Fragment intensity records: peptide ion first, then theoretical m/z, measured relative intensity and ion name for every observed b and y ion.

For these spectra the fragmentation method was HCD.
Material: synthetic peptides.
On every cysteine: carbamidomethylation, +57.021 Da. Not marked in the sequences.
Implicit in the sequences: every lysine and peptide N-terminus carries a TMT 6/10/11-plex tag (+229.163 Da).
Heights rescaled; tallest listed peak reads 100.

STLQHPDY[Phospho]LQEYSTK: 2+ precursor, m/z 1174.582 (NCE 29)
317.202 5 b(1)
376.276 21 y(1)
418.250 11 b(2)
477.323 14 y(2)
531.334 20 b(3)
564.355 22 y(3)
659.393 80 b(4)
727.419 25 y(4)
796.451 100 b(5)
811.377 3 b(11) 2+
845.390 8 y(11) 2+
856.461 10 y(5)
965.961 2 y(13) 2+
984.520 8 y(6)
1008.531 21 b(7)
1016.485 8 y(14) 2+
1097.604 8 y(7)
1340.634 10 y(8)
1455.661 2 y(9)
1552.713 22 y(10)
1689.772 6 y(11)

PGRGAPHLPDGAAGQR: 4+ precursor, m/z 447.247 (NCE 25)
175.119 4 y(1)
270.676 1 b(3) 2+
301.510 15 b(7) 3+
303.178 1 y(2)
334.706 2 b(5) 2+
339.205 8 b(8) 3+
360.199 6 y(3)
383.232 6 b(6) 2+
386.191 68 y(8) 2+
409.898 6 b(10) 3+
416.214 1 y(13) 3+
428.905 6 b(11) 3+
431.236 14 y(4)
442.733 9 y(9) 2+
451.762 100 b(7) 2+
452.584 4 b(12) 3+
502.273 3 y(5)
508.304 61 b(8) 2+
559.295 19 y(6)
614.343 2 b(10) 2+
642.854 3 b(11) 2+
674.322 17 y(7)
678.373 3 b(12) 2+
771.374 34 y(8)
902.516 2 b(7)

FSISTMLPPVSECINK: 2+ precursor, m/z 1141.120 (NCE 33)
376.276 16 y(1)
377.239 14 b(1)
464.271 19 b(2)
490.319 16 y(2)
577.355 21 b(3)
603.403 5 y(3)
636.845 19 y(9) 2+
664.387 16 b(4)
763.433 9 y(4)
765.434 26 b(5)
892.476 5 y(5)
896.475 65 b(6)
979.508 14 y(6)
1009.559 100 b(7)
1106.612 2 b(8)
1175.629 14 y(8)
1272.682 98 y(9)
1385.766 12 y(10)
1516.807 5 y(11)
1617.854 2 y(12)
1704.886 5 y(13)

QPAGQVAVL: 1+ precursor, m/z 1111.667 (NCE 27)
358.229 68 b(1)
455.282 5 b(2)
526.319 20 b(3)
583.340 12 b(4)
711.399 45 b(5)
754.446 69 y(8)
810.467 66 b(6)
881.504 71 b(7)
980.573 100 b(8)

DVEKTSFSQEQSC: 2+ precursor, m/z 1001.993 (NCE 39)
179.048 60 y(1)
266.081 38 y(2)
345.197 100 b(1)
394.139 3 y(3)
444.266 28 b(2)
559.827 36 b(6) 2+
573.308 52 b(3)
633.361 32 b(7) 2+
676.877 44 b(8) 2+
740.906 50 b(9) 2+
805.427 39 b(10) 2+
869.457 11 b(11) 2+
912.973 4 b(12) 2+
930.566 19 b(4)
1031.614 6 b(5)
1118.646 7 b(6)
1265.714 6 b(7)

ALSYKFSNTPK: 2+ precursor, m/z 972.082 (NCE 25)
301.207 11 b(1)
414.291 23 b(2)
473.328 100 y(2)
501.323 13 b(3)
574.376 15 y(3)
664.387 11 b(4)
735.922 25 b(9) 2+
765.440 32 y(9) 2+
775.451 19 y(5)
821.982 14 y(10) 2+
922.520 28 y(6)
1021.645 23 b(5)
1168.713 22 b(6)
1279.777 13 y(7)
1369.788 13 b(8)
1470.836 52 b(9)

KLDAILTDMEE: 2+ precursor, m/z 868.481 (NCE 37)
148.060 5 y(1)
277.103 7 y(2)
408.144 5 y(3)
500.334 91 b(5) 2+
556.876 45 b(6) 2+
587.428 12 b(1)
607.400 9 b(7) 2+
664.913 100 b(8) 2+
700.512 3 b(2)
730.433 3 b(9) 2+
794.955 2 b(10) 2+
815.539 22 b(3)
886.576 19 b(4)
999.660 14 b(5)
1112.744 5 b(6)
1328.819 5 b(8)

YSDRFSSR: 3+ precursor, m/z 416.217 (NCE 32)
175.119 76 y(1)
262.151 21 y(2)
326.680 59 y(5) 2+
349.183 68 y(3)
376.200 70 b(4) 2+
393.234 16 b(1)
427.709 10 y(7) 2+
449.735 9 b(5) 2+
480.266 15 b(2)
493.251 22 b(6) 2+
496.251 100 y(4)
595.292 49 b(3)

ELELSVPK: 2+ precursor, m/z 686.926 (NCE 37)
359.213 29 b(1)
376.276 12 y(1)
472.297 13 b(2)
473.328 100 y(2)
572.397 9 y(3)
601.339 32 b(3)
659.429 14 y(4)
714.424 19 b(4)
772.513 11 y(5)
801.456 38 b(5)
900.524 19 b(6)
901.556 11 y(6)
1014.640 6 y(7)

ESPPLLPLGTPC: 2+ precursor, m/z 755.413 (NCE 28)
179.048 9 y(1)
276.101 100 y(2)
359.213 3 b(1)
377.149 4 y(3)
446.245 5 b(2)
644.307 12 y(6)
753.434 12 b(5)
757.391 2 y(7)
866.518 58 b(6)
1076.655 7 b(8)
1133.677 3 b(9)
1234.724 22 b(10)

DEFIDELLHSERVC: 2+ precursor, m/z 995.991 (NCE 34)
179.048 9 y(1)
278.117 9 y(2)
345.197 78 b(1)
434.218 35 y(3)
474.240 70 b(2)
563.261 9 y(4)
621.308 52 b(3)
650.293 26 y(5)
671.348 17 b(9) 2+
714.864 4 b(10) 2+
734.392 26 b(4)
779.385 9 b(11) 2+
787.352 26 y(6)
849.419 100 b(5)
857.436 57 b(12) 2+
900.436 17 y(7)
906.970 17 b(13) 2+
978.462 61 b(6)
1013.520 26 y(8)
1091.546 43 b(7)
1142.562 70 y(9)
1204.630 35 b(8)
1257.589 26 y(10)
1341.689 4 b(9)
1370.673 13 y(11)
1517.742 17 y(12)
1646.784 17 y(13)